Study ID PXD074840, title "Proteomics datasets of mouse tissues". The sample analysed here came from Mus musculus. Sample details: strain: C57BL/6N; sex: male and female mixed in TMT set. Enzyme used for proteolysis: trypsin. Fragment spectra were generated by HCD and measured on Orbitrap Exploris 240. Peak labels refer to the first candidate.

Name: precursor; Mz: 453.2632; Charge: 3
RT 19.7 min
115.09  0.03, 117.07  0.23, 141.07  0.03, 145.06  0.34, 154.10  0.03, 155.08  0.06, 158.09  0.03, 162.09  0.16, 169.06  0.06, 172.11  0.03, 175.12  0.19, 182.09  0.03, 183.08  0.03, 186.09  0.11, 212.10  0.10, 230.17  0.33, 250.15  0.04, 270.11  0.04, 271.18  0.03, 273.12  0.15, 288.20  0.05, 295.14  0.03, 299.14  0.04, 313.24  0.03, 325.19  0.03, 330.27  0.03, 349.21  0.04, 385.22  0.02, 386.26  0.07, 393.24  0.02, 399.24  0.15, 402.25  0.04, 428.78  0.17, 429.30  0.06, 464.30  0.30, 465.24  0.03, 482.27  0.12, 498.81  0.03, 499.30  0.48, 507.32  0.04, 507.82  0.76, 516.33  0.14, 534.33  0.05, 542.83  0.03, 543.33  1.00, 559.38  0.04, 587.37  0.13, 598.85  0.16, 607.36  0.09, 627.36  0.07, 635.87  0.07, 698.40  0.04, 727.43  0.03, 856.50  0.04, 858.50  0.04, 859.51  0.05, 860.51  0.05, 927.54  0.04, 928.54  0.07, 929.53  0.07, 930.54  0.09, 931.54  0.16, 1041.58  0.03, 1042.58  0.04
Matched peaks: 175.12: y1 +R | 288.20: y2 +L | 402.25: y3 +N | 499.30: y4 +P | 250.15: y4++ | 428.78: y5++ +K(tmt) | 464.30: y6++ +A | 507.82: y7++ +S | 543.33: y8++ +A | 607.36: y9++ +Q | 635.87: y10++ +G | 145.06: b2 +SG | 273.12: b3 +Q | 158.09: y1-NH3 | 271.18: y2-NH3 | 385.22: y3-NH3 | 482.27: y4-NH3 | 498.81: y7-H2O++ | 534.33: y8-H2O++ | 598.85: y9-NH3++ | 627.36: y10-NH3++ | 117.07: a2 | 186.09: GQ internal | 212.10: PN internal | 325.19: PNL internal | 429.30: AK(tmt) internal | 516.33: SAK(tmt) internal | 587.37: ASAK(tmt) internal | 230.17: intact tag
Peptide: SGQASAK(tmt)PNLR, very high, 99%
Modified residues: a TMT 6/10/11-plex tag on K7
Molecular formula: C54[13C]4H101N18[15N]O18
Theoretical neutral mass: 1356.7677 Da
Error: +0.1 ppm
Share of listed intensity explained: 75%
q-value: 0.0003
Protein's organism: Mus musculus